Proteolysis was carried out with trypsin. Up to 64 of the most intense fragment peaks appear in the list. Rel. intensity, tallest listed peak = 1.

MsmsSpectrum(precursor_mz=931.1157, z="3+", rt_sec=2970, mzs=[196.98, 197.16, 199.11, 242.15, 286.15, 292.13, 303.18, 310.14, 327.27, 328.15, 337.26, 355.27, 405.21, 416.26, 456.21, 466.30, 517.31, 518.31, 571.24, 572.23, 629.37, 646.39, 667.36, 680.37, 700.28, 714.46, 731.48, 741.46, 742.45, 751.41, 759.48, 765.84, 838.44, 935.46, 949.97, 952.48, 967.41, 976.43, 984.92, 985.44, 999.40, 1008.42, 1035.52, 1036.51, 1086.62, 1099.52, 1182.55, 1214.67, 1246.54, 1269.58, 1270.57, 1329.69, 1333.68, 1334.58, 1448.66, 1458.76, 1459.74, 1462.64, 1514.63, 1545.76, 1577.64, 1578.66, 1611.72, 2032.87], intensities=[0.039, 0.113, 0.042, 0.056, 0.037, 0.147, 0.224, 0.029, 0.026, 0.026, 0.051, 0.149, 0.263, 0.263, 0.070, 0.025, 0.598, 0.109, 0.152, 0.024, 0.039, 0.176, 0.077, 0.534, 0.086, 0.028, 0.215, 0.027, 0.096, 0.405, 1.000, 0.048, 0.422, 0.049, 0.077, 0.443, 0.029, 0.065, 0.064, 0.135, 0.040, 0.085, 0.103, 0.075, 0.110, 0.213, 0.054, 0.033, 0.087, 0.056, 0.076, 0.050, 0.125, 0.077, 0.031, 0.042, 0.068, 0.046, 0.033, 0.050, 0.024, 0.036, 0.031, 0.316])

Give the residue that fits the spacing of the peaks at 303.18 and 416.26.
Taking the difference yields 113.08, in agreement with leucine or isoleucine (L/I), residue mass 113.08.

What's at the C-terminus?
R = arginine.

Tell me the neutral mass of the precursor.
The neutral mass is 2790.325 Da, from (m/z − 1.00728) × 3.

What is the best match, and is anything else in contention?
1) KIIYQIPTEQDESM(+15.99)M(+15.99)NSAYTLQR, probability 0.99

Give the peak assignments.
b6 (759.48), y4 (517.31), y5 (680.37), y8 (952.48), y7 (838.44), y6 (751.41), y17 (2032.87), internal-IYQ (405.21), y3 (416.26), y2 (303.18), a6 (731.48), y9 (1099.52), b5 (646.39), internal-PTEQD (571.24), b3 (355.27), internal-YQ (292.13), b9 (1086.62), y9-CH4SO (1035.52), b6-NH3 (742.45), y10 (1246.54), internal-PTEQDE (700.28), y17-NH3 2+ (1008.42), internal-PTEQ (456.21), internal-QI (242.15), y10-CH4SO (1182.55), b3-H2O (337.26), b11 (1329.69), b13 (1545.76), y8-NH3 (935.46), y12 (1462.64), internal-PT (199.11), b12 (1458.76), b5-NH3 (629.37), y2-NH3 (286.15), b10 (1214.67), internal-PTE-H2O (310.14), b6-H2O (741.46), a3 (327.27), internal-PTE (328.15), y13 (1577.64)